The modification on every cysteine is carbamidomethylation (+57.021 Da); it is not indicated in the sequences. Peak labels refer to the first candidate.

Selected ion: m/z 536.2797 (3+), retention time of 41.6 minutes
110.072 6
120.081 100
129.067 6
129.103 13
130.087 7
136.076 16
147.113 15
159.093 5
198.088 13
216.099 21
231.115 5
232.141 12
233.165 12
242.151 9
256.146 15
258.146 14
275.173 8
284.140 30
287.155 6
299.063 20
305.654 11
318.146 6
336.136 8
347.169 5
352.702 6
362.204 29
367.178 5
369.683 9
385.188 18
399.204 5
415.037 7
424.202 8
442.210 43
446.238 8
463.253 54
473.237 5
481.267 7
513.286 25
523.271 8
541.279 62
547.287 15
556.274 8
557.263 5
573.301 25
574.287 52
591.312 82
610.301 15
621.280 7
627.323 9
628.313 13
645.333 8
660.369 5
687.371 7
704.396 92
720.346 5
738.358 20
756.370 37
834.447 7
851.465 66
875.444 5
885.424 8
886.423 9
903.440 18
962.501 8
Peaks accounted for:
mz,ion
147.113,y1
275.173,y2
362.204,y3
463.253,y4
591.312,y5
704.396,y6
352.702,y6^2+
851.465,y7
284.140,b2
385.188,b3
442.210,b4
541.279,b5
628.313,b6
756.370,b7
903.440,b8
129.103,y1-18
130.087,y1-17
258.146,y2-17
573.301,y5-18
574.287,y5-17
287.155,y5-18^2+
687.371,y6-17
962.501,y8-17
367.178,b3-18
424.202,b4-18
523.271,b5-18
610.301,b6-18
738.358,b7-18
885.424,b8-18
256.146,a2
513.286,a5
875.444,a8
198.088,int(SQ-18)
216.099,int(SQ)
242.151,int(LQ)
120.081,imm F
159.093,imm W
886.423,b8-18 M+1
Top hit: PWTGVSQFLQTSQK (99%)
Modified residues: none | Elemental formula: C73H111N19O22 | Theoretical neutral mass: 1605.8151 Da | Mass error: +1.3 ppm | Matched intensity: 82% | Backbone bonds with an ion: 12 of 13 | Source protein: Ethanolamine-phosphate cytidylyltransferase (PCYT2, Q99447) | Protein positions: 186-199 | Residues the ladder does not order: P1-W2

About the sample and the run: Source organism: Homo sapiens. MS2 fragmentation method: HCD.